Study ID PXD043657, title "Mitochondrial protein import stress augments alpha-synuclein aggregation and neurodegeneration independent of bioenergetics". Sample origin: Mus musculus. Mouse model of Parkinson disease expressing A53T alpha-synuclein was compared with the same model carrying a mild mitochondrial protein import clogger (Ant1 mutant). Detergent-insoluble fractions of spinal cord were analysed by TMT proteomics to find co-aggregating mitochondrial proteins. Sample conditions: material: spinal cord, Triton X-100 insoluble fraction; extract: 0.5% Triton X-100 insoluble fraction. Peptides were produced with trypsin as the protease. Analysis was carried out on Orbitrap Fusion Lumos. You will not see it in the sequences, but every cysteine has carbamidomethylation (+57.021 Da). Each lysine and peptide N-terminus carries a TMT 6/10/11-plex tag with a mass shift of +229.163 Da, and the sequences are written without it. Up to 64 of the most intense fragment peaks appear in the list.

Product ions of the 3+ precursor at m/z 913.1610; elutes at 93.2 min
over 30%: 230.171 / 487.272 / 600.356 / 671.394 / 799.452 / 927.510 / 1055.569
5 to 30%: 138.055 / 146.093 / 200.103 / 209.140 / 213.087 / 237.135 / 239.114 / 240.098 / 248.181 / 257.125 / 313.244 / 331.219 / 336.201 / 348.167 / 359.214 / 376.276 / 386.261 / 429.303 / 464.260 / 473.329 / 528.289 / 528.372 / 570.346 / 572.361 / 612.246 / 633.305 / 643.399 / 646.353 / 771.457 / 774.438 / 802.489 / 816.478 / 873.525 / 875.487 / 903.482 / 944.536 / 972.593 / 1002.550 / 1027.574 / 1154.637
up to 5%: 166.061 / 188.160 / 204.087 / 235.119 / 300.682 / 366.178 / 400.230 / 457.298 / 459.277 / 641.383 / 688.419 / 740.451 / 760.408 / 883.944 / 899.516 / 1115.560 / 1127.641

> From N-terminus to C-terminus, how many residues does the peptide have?
Number of residues: 20.

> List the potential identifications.
EQLAQQQVHVEMDVAKPDLT
Match probability: 0.99

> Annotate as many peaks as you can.
802.489 y5, 873.525 y6, 972.593 y7, 359.214 b1, 487.272 b2, 600.356 b3, 671.394 b4, 799.452 b5, 927.510 b6, 1055.569 b7, 1154.637 b8, 646.353 b9^2+, 760.408 b11^2+, 331.219 a1, 459.277 a2, 572.361 a3, 643.399 a4, 771.457 a5, 899.516 a6, 1027.574 a7, 200.103 internal AQ, 209.140 internal VH-CO, 213.087 internal PD, 237.135 internal VH, 257.125 internal QQ, 336.201 internal VHV, 348.167 internal HVE-H2O, 366.178 internal HVE, 429.303 internal AK, 464.260 internal QVHV, 528.372 internal VAK, 570.346 internal KPD, 641.383 internal AKPD, 230.171 cleaved tag